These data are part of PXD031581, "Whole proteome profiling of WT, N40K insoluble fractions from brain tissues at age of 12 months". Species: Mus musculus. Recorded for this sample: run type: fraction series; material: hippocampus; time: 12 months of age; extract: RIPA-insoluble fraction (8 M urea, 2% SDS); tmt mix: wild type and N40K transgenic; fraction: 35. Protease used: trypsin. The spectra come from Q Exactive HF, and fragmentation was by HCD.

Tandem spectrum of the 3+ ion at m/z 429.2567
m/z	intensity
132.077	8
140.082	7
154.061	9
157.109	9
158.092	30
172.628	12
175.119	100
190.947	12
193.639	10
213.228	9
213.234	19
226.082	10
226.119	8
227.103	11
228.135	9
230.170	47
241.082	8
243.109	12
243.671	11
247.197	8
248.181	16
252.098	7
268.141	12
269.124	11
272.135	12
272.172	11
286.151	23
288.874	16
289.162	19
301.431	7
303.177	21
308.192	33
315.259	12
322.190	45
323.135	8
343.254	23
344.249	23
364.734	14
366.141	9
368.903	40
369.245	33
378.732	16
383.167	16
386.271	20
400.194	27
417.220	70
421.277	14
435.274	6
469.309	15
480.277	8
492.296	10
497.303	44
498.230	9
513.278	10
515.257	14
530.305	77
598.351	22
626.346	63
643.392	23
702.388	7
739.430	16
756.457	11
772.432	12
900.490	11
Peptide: [+229.1629]-RQELLNQR [high]
Backbone bonds with an ion: 7 of 7
Protein's organism: Mus musculus
Neutral mass: 1284.748 Da
Order not shown by the fragments: none
Peak identities: 157.109 y(1)-18 | 158.092 y(1)-17 | 175.119 y(1) | 193.639 b(1)(2+) | 228.135 int LN | 230.170 whole tag | 243.109 int NQ | 286.151 y(2)-17 | 303.177 y(2) | 322.190 b(3)(2+) | 378.732 b(4)(2+) | 386.271 b(1) | 400.194 y(3)-17 | 417.220 y(3) | 435.274 b(5)(2+) | 492.296 b(6)(2+) | 497.303 b(2)-17 | 513.278 y(4)-17 | 530.305 y(4) | 626.346 b(3)-17 | 643.392 y(5) | 739.430 b(4)-17 | 756.457 b(4) | 772.432 y(6) | 900.490 y(7)